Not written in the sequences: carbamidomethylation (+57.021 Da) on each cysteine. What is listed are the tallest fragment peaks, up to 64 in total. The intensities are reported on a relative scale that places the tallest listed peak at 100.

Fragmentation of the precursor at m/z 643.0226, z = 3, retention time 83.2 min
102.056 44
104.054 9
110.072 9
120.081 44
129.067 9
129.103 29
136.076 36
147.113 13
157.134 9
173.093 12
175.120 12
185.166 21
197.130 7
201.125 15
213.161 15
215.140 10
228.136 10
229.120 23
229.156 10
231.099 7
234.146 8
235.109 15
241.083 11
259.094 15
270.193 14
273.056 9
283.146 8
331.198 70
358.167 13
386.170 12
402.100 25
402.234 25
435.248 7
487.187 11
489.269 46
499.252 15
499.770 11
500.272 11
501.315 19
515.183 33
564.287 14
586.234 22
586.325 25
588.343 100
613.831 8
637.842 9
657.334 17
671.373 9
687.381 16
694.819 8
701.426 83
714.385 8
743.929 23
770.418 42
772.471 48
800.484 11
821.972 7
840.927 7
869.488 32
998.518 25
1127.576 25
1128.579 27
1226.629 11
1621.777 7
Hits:
1. SNIRDAIVEEVLVSAPSK 99%
Molecular formula: C83H143N23O29 | Precursor error: +2.0 ppm | Matched intensity: 60% | Backbone bonds with an ion: 12 of 17 | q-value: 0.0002 | Source protein: GYF domain-containing protein (AXG93_1962s1710, A0A176WEG7) | Location: 1479-1496 | Precursor neutral mass: 1926.046 Da
Annotated peaks: 588.343 -> y6, 701.426 -> y7, 331.198 -> y3, 489.269 -> y5, 102.056 -> imm E, 770.418 -> b7, 869.488 -> b8, 129.103 -> y1-H2O, 1128.579 -> b10 iso1, 402.234 -> y4, 1127.576 -> b10, 998.518 -> b9, 229.120 -> VE internal, 185.166 -> IV-CO internal, 657.334 -> b6, 213.161 -> IV internal, 259.094 -> EE internal, 201.125 -> VE-CO internal, 270.193 -> IR internal, 564.287 -> b10^2, 147.113 -> y1, 500.272 -> b9^2 iso1, 800.484 -> y8, 1226.629 -> b11, 499.770 -> b9^2, 241.083 -> EE-H2O internal, 228.136 -> NI internal, 234.146 -> y2, 613.831 -> b11^2, 231.099 -> EE-CO internal, 435.248 -> b8^2

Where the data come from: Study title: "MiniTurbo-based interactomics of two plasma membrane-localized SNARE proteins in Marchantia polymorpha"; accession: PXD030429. The sample was prepared from Marchantia polymorpha. The study sets up miniTurbo-based proximity biotin labelling in the liverwort Marchantia polymorpha, using the plasma membrane SNARE proteins MpSYP12A and MpSYP13B as baits. Streptavidin pulldowns are compared with a Myc co-immunoprecipitation approach to identify candidate interactors of each SNARE. The proteins underwent trypsin digestion. Note that the data were acquired on Q Exactive with HCD fragmentation.